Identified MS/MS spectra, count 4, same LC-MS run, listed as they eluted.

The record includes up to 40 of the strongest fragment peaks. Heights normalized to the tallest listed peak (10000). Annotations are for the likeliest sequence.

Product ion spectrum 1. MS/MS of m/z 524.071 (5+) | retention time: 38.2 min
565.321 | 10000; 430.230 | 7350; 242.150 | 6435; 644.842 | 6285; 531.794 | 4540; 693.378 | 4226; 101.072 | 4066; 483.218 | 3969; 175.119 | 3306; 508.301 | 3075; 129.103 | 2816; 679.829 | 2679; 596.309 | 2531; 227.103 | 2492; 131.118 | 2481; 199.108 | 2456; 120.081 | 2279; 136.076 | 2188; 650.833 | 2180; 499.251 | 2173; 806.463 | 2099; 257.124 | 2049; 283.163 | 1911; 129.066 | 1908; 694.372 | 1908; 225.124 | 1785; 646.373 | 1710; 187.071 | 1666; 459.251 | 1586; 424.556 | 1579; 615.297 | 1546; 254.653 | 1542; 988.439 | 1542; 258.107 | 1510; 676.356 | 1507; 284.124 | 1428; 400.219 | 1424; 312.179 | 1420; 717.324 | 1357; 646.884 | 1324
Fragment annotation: 175.119 is y(1) +R; 312.179 is y(2) +H; 508.301 is y(4) +PV; 254.653 is y(4)^2; 565.321 is y(5) +G; 283.163 is y(5)^2; 693.378 is y(6) +Q; 806.463 is y(7) +L; 531.794 is y(10)^2 +GAQ; 644.842 is y(12)^2 +PE; 430.230 is y(12)^3; 694.372 is y(13)^2 +V; 242.150 is b(2) +IQ; 499.251 is b(5) +AGE; 615.297 is b(12)^2; 676.356 is y(6)-NH3; 459.251 is y(8)-NH3^2; 225.124 is b(2)-NH3; 129.066 is internal-AG; 187.071 is internal-GE; 199.108 is internal-PE-CO; 227.103 is internal-PE; 257.124 is internal-QAG; 258.107 is internal-AGE; 284.124 is internal-PEG; 400.219 is internal-KDGV; 483.218 is internal-PEGAQ; 101.072 is imm(Q)
Leading candidate: IQAGEIGEMKDGVPEGAQLQGPVHR
Probability correct: 99%
Other candidates: none in contention
Theoretical neutral mass: 2615.3126 Da
Bonds covered: 11 of 24
Protein match: Y-box-binding protein 3 (YBX3, P16989)

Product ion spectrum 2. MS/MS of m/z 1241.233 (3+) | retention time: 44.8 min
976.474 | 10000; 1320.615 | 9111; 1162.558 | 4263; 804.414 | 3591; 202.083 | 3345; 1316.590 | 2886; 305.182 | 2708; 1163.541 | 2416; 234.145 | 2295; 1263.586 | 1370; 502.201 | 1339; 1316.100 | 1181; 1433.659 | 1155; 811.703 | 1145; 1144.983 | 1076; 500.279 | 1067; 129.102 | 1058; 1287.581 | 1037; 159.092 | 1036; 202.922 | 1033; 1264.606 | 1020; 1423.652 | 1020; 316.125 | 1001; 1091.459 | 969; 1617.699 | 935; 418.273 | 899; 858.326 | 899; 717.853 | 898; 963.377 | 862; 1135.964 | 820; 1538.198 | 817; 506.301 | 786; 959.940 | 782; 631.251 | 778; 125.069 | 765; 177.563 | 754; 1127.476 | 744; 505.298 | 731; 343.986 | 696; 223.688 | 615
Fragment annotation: 234.145 is y(2) +SK; 305.182 is y(3) +A; 418.273 is y(4) +L; 505.298 is y(5) +S; 804.414 is y(9); 976.474 is y(11) +GN[Deamidated]; 1162.558 is y(12) +W; 1263.586 is y(13) +T; 1320.615 is y(14) +G; 959.940 is y(20)^2; 1316.100 is y(27)^2; 1423.652 is y(29)^2 +SK; 202.083 is b(2) +NS; 316.125 is b(3) +N; 502.201 is b(4) +W; 631.251 is b(5) +E; 963.377 is b(9); 1091.459 is b(10) +K; 1287.581 is b(12) +PV; 1617.699 is b(15) +SGW; 1144.983 is b(22)^2; 129.102 is y(1)-H2O; 858.326 is b(8)-H2O; 159.092 is imm(W); 1316.590 is y(27)^2 13C
Leading candidate: NSNWESSASKPVSGWGEGGQNEIGTWGN[Deamidated]GGNASLASK
Probability correct: 98%
Other candidates: none in contention
Theoretical neutral mass: 3720.6677 Da
Bonds covered: 20 of 36
Protein match: Trinucleotide repeat-containing gene 6B protein (TNRC6B, Q9UPQ9)

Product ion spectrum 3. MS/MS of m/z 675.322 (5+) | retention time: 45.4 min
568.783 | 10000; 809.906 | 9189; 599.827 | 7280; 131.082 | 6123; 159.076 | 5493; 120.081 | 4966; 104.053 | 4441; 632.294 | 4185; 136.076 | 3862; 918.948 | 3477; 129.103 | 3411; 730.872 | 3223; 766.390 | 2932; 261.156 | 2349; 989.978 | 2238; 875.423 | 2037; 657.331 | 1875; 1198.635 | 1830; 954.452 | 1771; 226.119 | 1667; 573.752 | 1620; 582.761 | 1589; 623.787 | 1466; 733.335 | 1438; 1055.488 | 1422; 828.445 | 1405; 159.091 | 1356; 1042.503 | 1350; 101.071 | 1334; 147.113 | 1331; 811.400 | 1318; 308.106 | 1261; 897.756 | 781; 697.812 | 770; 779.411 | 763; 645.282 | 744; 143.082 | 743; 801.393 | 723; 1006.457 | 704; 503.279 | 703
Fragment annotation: 147.113 is y(1) +K; 261.156 is y(2) +N; 131.082 is y(2)^2; 503.279 is y(4) +EI; 1198.635 is y(10); 599.827 is y(10)^2; 657.331 is y(11)^2 +D; 730.872 is y(12)^2 +F; 766.390 is y(13)^2 +A; 809.906 is y(14)^2 +S; 875.423 is y(15)^2 +M; 918.948 is y(16)^2 +S; 954.452 is y(17)^2 +A; 989.978 is y(18)^2 +A; 1055.488 is y(19)^2 +M; 159.076 is b(2) +SA; 582.761 is b(12)^2; 632.294 is b(13)^2 +V; 697.812 is b(14)^2 +M; 733.335 is b(15)^2 +A; 129.103 is y(1)-H2O; 801.393 is y(14)-NH3^2; 573.752 is b(12)-H2O^2; 623.787 is b(13)-NH3^2; 143.082 is internal-AA; 101.071 is imm(Q); 104.053 is imm(M); 120.081 is imm(F)
Leading candidate: SASDSSGKQSTQVMAASMSAFDPLKNQDEINK
Probability correct: 90%
Other candidates: none in contention
Theoretical neutral mass: 3371.5609 Da
Bonds covered: 15 of 31
Protein match: Protein TFG (TFG, Q92734)

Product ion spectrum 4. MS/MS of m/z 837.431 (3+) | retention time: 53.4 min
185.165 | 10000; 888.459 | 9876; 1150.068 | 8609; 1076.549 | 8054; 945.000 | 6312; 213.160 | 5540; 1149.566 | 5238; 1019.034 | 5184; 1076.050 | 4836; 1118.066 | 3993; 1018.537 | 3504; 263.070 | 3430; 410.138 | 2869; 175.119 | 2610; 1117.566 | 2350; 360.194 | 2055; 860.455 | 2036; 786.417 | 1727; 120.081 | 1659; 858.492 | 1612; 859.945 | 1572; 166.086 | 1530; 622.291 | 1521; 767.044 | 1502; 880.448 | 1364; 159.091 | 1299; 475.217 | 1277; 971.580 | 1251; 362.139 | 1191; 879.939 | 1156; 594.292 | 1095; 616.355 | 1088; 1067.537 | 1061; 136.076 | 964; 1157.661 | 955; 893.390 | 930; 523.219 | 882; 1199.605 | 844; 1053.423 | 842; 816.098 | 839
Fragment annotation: 175.119 is y(1) +R; 616.355 is y(5); 858.492 is y(7) +NK; 971.580 is y(8) +I; 1157.661 is y(9) +W; 786.417 is y(12)^2 +NWN; 859.945 is y(13)^2 +F; 888.459 is y(14)^2 +G; 945.000 is y(15)^2 +L; 1018.537 is y(16)^2 +F; 1076.050 is y(17)^2 +D; 1149.566 is y(18)^2 +M[Oxidation]; 213.160 is b(2) +IV; 360.194 is b(3) +M[Oxidation]; 475.217 is b(4) +D; 622.291 is b(5) +F; 879.939 is y(14)-NH3^2; 1067.537 is y(17)-NH3^2; 1117.566 is y(18)-CH4SO^2; 185.165 is a(2); 594.292 is a(5); 816.098 is prec-CH4SO^3; 263.070 is internal-M[Oxidation]D; 362.139 is internal-VM[Oxidation]D; 410.138 is internal-M[Oxidation]DF; 523.219 is internal-M[Oxidation]DFL; 120.081 is imm(F); 159.091 is imm(W); 880.448 is y(14)-NH3^2 13C; 1019.034 is y(16)^2 13C; 1076.549 is y(17)^2 13C; 1118.066 is y(18)-CH4SO^2 13C; 1150.068 is y(18)^2 13C
Leading candidate: IVM[Oxidation]DFLGFNWNWINKQQGKR
Probability correct: 99%
Other candidates: none in contention
Theoretical neutral mass: 2509.2689 Da
Bonds covered: 12 of 19
Protein match: Hypoxia-inducible factor 1-alpha inhibitor (HIF1AN, Q9NWT6)

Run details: The sample material stems from Homo sapiens. Sample conditions: strain: HEK293T; medium: DMEM with 10% fetal calf serum and 2 mM glutamine; method: Q Exactive, HCD, label-free. Digestion: trypsin. Fragmented by HCD.